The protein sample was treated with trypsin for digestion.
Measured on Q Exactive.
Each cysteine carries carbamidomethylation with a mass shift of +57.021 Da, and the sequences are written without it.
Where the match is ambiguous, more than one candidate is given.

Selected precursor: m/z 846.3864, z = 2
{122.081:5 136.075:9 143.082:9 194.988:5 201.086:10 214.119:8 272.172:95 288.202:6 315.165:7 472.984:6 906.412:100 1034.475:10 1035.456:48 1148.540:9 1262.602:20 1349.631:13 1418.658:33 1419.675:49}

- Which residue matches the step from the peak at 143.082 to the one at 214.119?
  The interval measures 71.037 and matches alanine (A), residue mass 71.037.

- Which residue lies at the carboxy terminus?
  That is arginine (R).

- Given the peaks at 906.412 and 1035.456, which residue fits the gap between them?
  Measured gap 129.044 versus residue mass 129.043: a match to glutamate (E).

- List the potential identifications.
    AAAESNLEPTECFPR (confidence 0.99)

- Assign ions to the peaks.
  143.082 b_2+ | 201.086 internal-AE | 214.119 b_3+ | 272.172 y_2+ | 315.165 internal-SNL | 906.412 y_7+ | 1035.456 y_8+ | 1148.540 y_9+